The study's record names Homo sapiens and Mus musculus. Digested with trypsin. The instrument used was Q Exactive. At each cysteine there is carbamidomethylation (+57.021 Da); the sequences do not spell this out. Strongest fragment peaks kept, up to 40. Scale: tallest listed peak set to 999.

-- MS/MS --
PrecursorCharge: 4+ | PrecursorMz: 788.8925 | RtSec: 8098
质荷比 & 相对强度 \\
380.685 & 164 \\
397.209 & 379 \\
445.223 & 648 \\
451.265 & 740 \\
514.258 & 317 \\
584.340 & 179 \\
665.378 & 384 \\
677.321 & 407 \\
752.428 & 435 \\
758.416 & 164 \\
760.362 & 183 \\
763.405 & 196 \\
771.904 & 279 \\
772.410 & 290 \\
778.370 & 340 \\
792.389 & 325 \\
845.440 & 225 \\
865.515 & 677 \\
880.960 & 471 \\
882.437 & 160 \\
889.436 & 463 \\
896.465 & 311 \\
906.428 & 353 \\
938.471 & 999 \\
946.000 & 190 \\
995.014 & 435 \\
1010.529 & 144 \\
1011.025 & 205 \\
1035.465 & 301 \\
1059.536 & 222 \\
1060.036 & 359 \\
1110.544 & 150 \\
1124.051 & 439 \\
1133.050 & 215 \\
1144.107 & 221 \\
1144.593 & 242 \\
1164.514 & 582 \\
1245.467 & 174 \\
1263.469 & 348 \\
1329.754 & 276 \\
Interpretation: RLDEYTQEEIDAFPRLWTPPEDYRL, secure, 99%
Formula: C143H210N36O45 | Error: +5.0 ppm | Explained intensity: 63% | Bonds covered: 13 of 24 | From protein: Large ribosomal subunit protein uL13m (MRPL13, Q9BYD1) | Protein's organism: Homo sapiens | Order taken from the database: R1-E4, P14-T18, P20-D22, Y23-L25
Annotation: 451.265: y3 | 792.389: y6 | 889.436: y7 | 445.223: y7^2 | 771.904: y12^2 | 845.440: y13^2 | 880.960: y14^2 | 938.471: y15^2 | 995.014: y16^2 | 1059.536: y17^2 | 1124.051: y18^2 | 514.258: b4 | 677.321: b5 | 778.370: b6 | 906.428: b7 | 1035.465: b8 | 1164.514: b9 | 760.362: b6-H2O | 380.685: b6-H2O^2 | 772.410: y12^2 13C | 1060.036: y17^2 13C